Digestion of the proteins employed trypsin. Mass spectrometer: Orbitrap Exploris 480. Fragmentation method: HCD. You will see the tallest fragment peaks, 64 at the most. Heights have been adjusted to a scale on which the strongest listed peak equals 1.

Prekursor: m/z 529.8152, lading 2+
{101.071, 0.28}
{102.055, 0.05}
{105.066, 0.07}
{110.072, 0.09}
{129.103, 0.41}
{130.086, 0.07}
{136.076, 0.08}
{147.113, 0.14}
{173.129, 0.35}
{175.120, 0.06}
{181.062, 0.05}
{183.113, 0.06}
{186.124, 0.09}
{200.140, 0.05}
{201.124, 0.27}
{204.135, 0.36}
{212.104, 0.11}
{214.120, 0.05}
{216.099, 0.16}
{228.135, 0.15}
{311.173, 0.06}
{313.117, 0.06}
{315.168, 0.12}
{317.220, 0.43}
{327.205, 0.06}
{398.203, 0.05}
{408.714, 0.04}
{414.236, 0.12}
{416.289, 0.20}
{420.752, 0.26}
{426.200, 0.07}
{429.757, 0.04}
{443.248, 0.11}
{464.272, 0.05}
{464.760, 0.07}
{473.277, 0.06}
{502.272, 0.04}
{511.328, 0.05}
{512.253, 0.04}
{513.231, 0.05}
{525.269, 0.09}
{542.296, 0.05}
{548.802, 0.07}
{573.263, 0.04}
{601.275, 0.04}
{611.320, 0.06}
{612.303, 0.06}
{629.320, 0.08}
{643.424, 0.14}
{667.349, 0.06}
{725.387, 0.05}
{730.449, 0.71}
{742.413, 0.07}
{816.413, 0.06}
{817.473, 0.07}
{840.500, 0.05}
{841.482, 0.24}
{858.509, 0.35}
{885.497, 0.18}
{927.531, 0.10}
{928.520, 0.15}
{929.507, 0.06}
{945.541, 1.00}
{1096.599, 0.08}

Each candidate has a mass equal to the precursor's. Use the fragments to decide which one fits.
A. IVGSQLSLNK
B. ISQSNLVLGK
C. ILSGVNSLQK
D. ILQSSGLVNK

B, that is, ISQSNLVLGK. Matched b and y fragment ions: 3 for A, 11 for B, 3 for C and 3 for D.

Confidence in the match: 0.99
Peaks accounted for: 101.071 imm Q, 129.103 y1-H2O, 130.086 y1-NH3, 147.113 y1, 173.129 a2, 183.113 b2-H2O, 186.124 y2-H2O, 200.140 int NL-CO, 201.124 b2, 204.135 y2, 216.099 int SQ, 228.135 int NL, 311.173 b3-H2O, 315.168 int SNL, 317.220 y3, 327.205 int NLV, 398.203 b4-H2O, 414.236 int SNLV, 416.289 y4, 420.752 y8-H2O++, 429.757 y8++, 464.272 y9-H2O++, 464.760 y9-NH3++, 473.277 y9++, 512.253 b5-H2O, 513.231 b5-NH3, 725.387 b7-NH3, 730.449 y7, 742.413 b7, 840.500 y8-H2O, 841.482 y8-NH3, 858.509 y8, 927.531 y9-H2O, 928.520 y9-NH3, 945.541 y9